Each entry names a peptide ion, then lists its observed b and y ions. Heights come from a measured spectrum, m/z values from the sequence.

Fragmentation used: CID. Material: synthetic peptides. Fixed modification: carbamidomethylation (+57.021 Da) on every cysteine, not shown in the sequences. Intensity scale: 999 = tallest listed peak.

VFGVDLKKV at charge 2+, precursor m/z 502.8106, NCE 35
246.181	120 (y2)
247.144	280 (b2)
304.166	140 (b3)
351.231	10 (y6^2+)
374.276	60 (y3)
379.742	240 (y7^2+)
403.234	60 (b4)
444.271	200 (b8^2+)
453.276	999 (y8^2+)
487.360	150 (y4)
518.261	60 (b5)
602.387	250 (y5)
631.345	50 (b6)
701.456	60 (y6)
758.477	999 (y7)
759.440	370 (b7)
887.535	50 (b8)
905.545	130 (y8)

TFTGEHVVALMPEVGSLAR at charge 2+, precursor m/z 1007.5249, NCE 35
359.240	10 (y3)
407.193	20 (b4)
446.272	30 (y4)
471.738	10 (b9^2+)
503.294	110 (y5)
528.280	20 (b10^2+)
536.235	30 (b5)
536.795	30 (y10^2+)
572.313	20 (y11^2+)
593.800	30 (b11^2+)
602.362	100 (y6)
621.847	20 (y12^2+)
642.326	20 (b12^2+)
671.382	30 (y13^2+)
673.294	170 (b6)
706.848	20 (b13^2+)
731.405	40 (y7)
739.911	100 (y14^2+)
756.382	20 (b14^2+)
772.362	470 (b7)
784.893	20 (b15^2+)
804.432	60 (y15^2+)
828.457	999 (y8)
832.943	90 (y16^2+)
871.431	450 (b8)
883.467	180 (y17^2+)
884.951	70 (b17^2+)
920.469	50 (b18^2+)
942.468	420 (b9)
957.001	90 (y18^2+)
959.498	699 (y9)
1055.552	490 (b10)
1072.582	440 (y10)
1143.619	779 (y11)
1186.593	549 (b11)
1242.688	919 (y12)
1283.645	20 (b12)
1341.756	240 (y13)
1412.688	40 (b13)
1478.815	70 (y14)
1511.756	40 (b14)
1568.778	10 (b15)
1839.931	20 (b18)

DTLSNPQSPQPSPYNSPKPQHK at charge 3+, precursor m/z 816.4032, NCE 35
284.172	10 (y2)
330.166	20 (b3)
417.198	20 (b4)
468.257	10 (y8^2+)
509.283	10 (y4)
531.241	40 (b5)
598.315	60 (y10^2+)
628.294	40 (b6)
641.831	10 (y11^2+)
690.357	170 (y12^2+)
754.386	20 (y13^2+)
756.352	30 (b7)
802.913	410 (y14^2+)
843.384	60 (b8)
846.429	180 (y15^2+)
910.458	20 (y16^2+)
958.984	999 (y17^2+)
1016.006	160 (y18^2+)
1059.522	130 (y19^2+)
1068.496	30 (b10)
1116.064	30 (y20^2+)

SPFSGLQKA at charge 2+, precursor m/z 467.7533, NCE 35
185.092	220 (b2)
218.150	230 (y2)
332.160	300 (b3)
346.208	90 (y3)
375.711	729 (y7^2+)
419.193	200 (b4)
423.229	589 (b8^2+)
424.237	999 (y8^2+)
459.293	679 (y4)
476.214	30 (b5)
516.314	609 (y5)
589.298	220 (b6)
603.346	829 (y6)
717.357	739 (b7)
750.414	769 (y7)
845.452	50 (b8)
847.467	20 (y8)

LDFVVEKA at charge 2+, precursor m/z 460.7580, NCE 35
218.150	90 (y2)
229.118	430 (b2)
347.193	330 (y3)
376.187	300 (b3)
404.216	70 (y7^2+)
416.234	330 (b7^2+)
446.261	819 (y4)
475.255	240 (b4)
545.329	330 (y5)
574.324	180 (b5)
692.398	999 (y6)
703.366	280 (b6)
807.425	110 (y7)
831.461	90 (b7)

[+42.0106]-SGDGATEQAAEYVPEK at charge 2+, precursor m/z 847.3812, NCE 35
276.155	20 (y2)
359.120	70 (b4)
373.208	619 (y3)
430.157	30 (b5)
453.732	20 (y8^2+)
472.277	280 (y4)
517.761	20 (y9^2+)
531.205	60 (b6)
635.340	120 (y5)
660.247	40 (b7)
668.325	30 (y12^2+)
754.349	30 (y14^2+)
764.383	120 (y6)
782.860	110 (y15^2+)
788.306	20 (b8)
835.420	70 (y7)
859.343	60 (b9)
906.457	30 (y8)
930.380	90 (b10)
1034.515	50 (y9)
1059.422	120 (b11)
1163.558	20 (y10)
1222.486	250 (b12)
1264.606	50 (y11)
1321.554	999 (b13)
1392.664	10 (y13)
1418.607	10 (b14)
1547.650	30 (b15)

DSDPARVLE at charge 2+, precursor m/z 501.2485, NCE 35
148.060	220 (y1)
203.066	120 (b2)
258.661	40 (y4^2+)
261.145	300 (y2)
318.093	300 (b3)
342.706	659 (y6^2+)
360.213	140 (y3)
371.180	110 (b7^2+)
400.219	230 (y7^2+)
415.146	60 (b4)
427.722	789 (b8^2+)
443.735	70 (y8^2+)
486.183	260 (b5)
516.314	80 (y4)
587.351	60 (y5)
642.284	220 (b6)
684.404	989 (y6)
741.353	430 (b7)
799.431	240 (y7)
854.437	999 (b8)

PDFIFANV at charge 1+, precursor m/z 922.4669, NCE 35
360.155	110 (b3)
450.235	100 (y4)
473.239	180 (b4)
563.319	30 (y5)
620.308	360 (b5)
691.345	999 (b6)
710.387	70 (y6)
805.388	719 (b7)
825.414	40 (y7)

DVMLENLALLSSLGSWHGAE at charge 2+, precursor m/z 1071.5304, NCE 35
346.143	20 (b3)
413.178	50 (y4)
459.227	30 (b4)
515.733	20 (y10^2+)
572.275	40 (y11^2+)
588.270	50 (b5)
599.257	80 (y5)
664.336	40 (y13^2+)
686.289	140 (y6)
702.313	50 (b6)
743.311	280 (y7)
777.899	60 (y15^2+)
815.397	170 (b7)
842.420	220 (y16^2+)
856.395	250 (y8)
886.434	230 (b8)
898.963	120 (y17^2+)
933.975	80 (b17^2+)
943.427	979 (y9)
962.485	270 (b18^2+)
964.483	130 (y18^2+)
998.004	999 (b19^2+)
999.518	370 (b9)
1014.017	500 (y19^2+)
1030.459	819 (y10)
1112.602	390 (b10)
1143.543	400 (y11)
1199.634	529 (b11)
1256.627	310 (y12)
1286.666	160 (b12)
1327.664	250 (y13)
1399.750	90 (b13)
1440.748	80 (y14)
1456.772	110 (b14)
1543.804	40 (b15)
1554.791	60 (y15)
1683.834	50 (y16)
1729.883	10 (b16)
1866.942	30 (b17)

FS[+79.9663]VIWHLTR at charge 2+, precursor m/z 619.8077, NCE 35
175.119	30 (y1)
276.167	100 (y2)
315.074	30 (b2)
356.698	300 (y5^2+)
389.251	170 (y3)
413.240	150 (y6^2+)
414.142	50 (b3)
425.686	10 (b6^2+)
462.774	270 (y7^2+)
482.228	10 (b7^2+)
526.310	999 (y4)
527.227	160 (b4)
532.752	60 (b8^2+)
546.273	80 (y8^2+)
712.389	559 (y5)
713.306	260 (b5)
825.473	230 (y6)
850.365	30 (b6)
924.541	190 (y7)
963.449	70 (b7)
1064.496	30 (b8)
1091.540	20 (y8)

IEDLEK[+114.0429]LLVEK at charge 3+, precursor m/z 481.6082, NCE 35
147.113	40 (y1)
243.134	280 (b2)
244.658	50 (y4^2+)
276.155	150 (y2)
301.200	20 (y5^2+)
358.161	180 (b3)
375.224	519 (y3)
421.716	80 (b6^2+)
422.269	290 (y6^2+)
471.245	60 (b4)
486.790	80 (y7^2+)
488.308	490 (y4)
534.800	70 (b8^2+)
543.332	200 (y8^2+)
584.335	50 (b9^2+)
600.288	989 (b5)
601.392	969 (y5)
648.856	20 (b10^2+)
665.367	999 (y10^2+)
842.425	60 (b6)
843.530	70 (y6)
955.509	80 (b7)
972.572	10 (y7)
1068.594	20 (b8)

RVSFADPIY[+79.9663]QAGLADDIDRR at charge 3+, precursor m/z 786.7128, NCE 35
245.642	10 (b4^2+)
280.169	70 (y4^2+)
331.220	90 (y2)
337.683	100 (y5^2+)
338.674	10 (b6^2+)
343.209	10 (b3)
387.201	20 (b7^2+)
395.196	30 (y6^2+)
430.715	60 (y7^2+)
443.743	30 (b8^2+)
446.247	20 (y3)
487.257	50 (y8^2+)
490.277	30 (b4)
515.767	80 (y9^2+)
551.286	50 (y10^2+)
559.331	50 (y4)
561.314	80 (b5)
565.258	60 (b9^2+)
615.315	40 (y11^2+)
629.287	50 (b10^2+)
664.805	90 (b11^2+)
674.358	100 (y5)
676.341	829 (b6)
693.316	90 (b12^2+)
736.830	130 (y12^2+)
749.858	90 (b13^2+)
773.394	70 (b7)
793.372	220 (y13^2+)
841.898	999 (y14^2+)
842.890	130 (b15^2+)
860.422	70 (y7)
886.478	90 (b8)
899.412	110 (y15^2+)
900.404	80 (b16^2+)
934.931	80 (y16^2+)
956.946	100 (b17^2+)
973.506	60 (y8)
1008.465	80 (y17^2+)
1014.459	100 (b18^2+)
1030.528	30 (y9)
1051.981	90 (y18^2+)
1092.510	70 (b19^2+)
1101.565	110 (y10)
1129.508	70 (b9)
1229.623	20 (y11)
1257.566	30 (b10)
1328.604	60 (b11)
1385.625	30 (b12)
1498.709	40 (b13)
1569.746	10 (b14)
1684.773	40 (b15)
1799.800	40 (b16)

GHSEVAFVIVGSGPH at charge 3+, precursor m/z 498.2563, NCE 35
156.077	20 (y1)
253.130	10 (y2)
277.140	50 (y6^2+)
310.151	230 (y3)
333.682	120 (y7^2+)
364.672	40 (b7^2+)
383.216	40 (y8^2+)
397.183	190 (y4)
414.206	390 (b8^2+)
454.204	999 (y5)
456.751	90 (y9^2+)
470.748	699 (b9^2+)
520.282	859 (b10^2+)
548.793	400 (b11^2+)
553.273	370 (y6)
581.268	20 (b6)
592.309	669 (b12^2+)
620.820	40 (b13^2+)
666.357	140 (y7)
728.336	90 (b7)
765.425	10 (y8)
827.405	230 (b8)
940.489	140 (b9)